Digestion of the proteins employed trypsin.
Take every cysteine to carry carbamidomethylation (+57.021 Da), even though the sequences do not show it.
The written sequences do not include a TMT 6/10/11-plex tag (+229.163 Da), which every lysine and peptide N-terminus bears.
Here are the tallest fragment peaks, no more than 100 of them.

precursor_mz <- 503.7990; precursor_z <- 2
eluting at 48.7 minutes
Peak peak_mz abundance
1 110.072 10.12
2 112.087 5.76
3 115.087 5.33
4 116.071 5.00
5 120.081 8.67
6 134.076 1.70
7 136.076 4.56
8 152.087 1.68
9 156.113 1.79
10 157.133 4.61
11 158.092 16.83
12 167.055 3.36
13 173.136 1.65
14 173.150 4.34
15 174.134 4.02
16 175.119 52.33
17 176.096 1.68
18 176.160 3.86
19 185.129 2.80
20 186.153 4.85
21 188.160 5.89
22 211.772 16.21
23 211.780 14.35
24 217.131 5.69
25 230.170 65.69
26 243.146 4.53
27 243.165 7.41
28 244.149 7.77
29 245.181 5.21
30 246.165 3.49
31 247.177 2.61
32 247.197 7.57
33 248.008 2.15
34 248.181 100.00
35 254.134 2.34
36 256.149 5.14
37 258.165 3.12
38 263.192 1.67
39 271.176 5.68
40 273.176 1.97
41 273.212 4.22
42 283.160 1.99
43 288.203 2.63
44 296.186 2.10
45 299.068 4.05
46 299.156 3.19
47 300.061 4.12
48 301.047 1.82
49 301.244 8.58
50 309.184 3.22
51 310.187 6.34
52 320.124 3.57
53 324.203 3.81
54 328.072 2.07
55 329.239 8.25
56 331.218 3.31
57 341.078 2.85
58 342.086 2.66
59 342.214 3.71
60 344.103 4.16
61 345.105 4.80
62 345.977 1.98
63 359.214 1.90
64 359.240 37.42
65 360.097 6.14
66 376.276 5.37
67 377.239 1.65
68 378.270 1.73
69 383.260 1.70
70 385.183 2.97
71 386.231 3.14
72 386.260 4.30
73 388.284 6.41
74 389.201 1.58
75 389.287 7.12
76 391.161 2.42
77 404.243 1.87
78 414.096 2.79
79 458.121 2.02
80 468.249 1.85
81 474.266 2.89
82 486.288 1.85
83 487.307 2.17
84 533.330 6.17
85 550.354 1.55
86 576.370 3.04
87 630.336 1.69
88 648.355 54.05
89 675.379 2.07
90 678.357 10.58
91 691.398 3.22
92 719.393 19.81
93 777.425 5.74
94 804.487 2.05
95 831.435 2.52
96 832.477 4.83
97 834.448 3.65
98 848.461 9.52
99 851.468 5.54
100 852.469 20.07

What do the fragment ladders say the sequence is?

The neutral mass is 1005.583 Da for the 2+ precursor at m/z 503.7990.

y series, reading in from the C-terminus, initial value water plus a proton (19.018):
y1 175.119: +156.101 = R
y2 288.203: +113.084 = L/I
y3 359.240: +71.037 = A
y4 474.266: +115.026 = D
y6 678.357: +204.091 = maybe F + G; order not shown
MH+ - last y ion: 328.23 = V with the terminal +229.16

Here is the b series, read from the N-terminus and starting from a proton (1.007):
b1 329.239: +328.232 = V with the terminal +229.16
b2 386.260: +57.021 = G
b3 533.330: +147.070 = F
b4 648.355: +115.025 = D
b5 719.393: +71.038 = A
b6 832.477: +113.084 = L/I
Interval from the last b ion to the full peptide (MH+ less H2O): 156.10 = R

The match is the peptide VGFDALR. Its calculated mass is 1005.581 Da. The masses do not tell L from I, so that choice is not read from the ladders.

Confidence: very strong, 99%
Assignments: 175.119 [y1], 288.203 [y2], 359.240 [y3], 474.266 [y4], 678.357 [y6], 329.239 [b1], 386.260 [b2], 533.330 [b3], 648.355 [b4], 719.393 [b5], 832.477 [b6], 158.092 [y1-NH3], 271.176 [y2-NH3], 342.214 [y3-NH3], 301.244 [a1], 691.398 [a5], 804.487 [a6], 320.124 [int GFD], 391.161 [int GFDA], 112.087 [immonium R-NH3], 120.081 [immonium F], 230.170 [tag ion]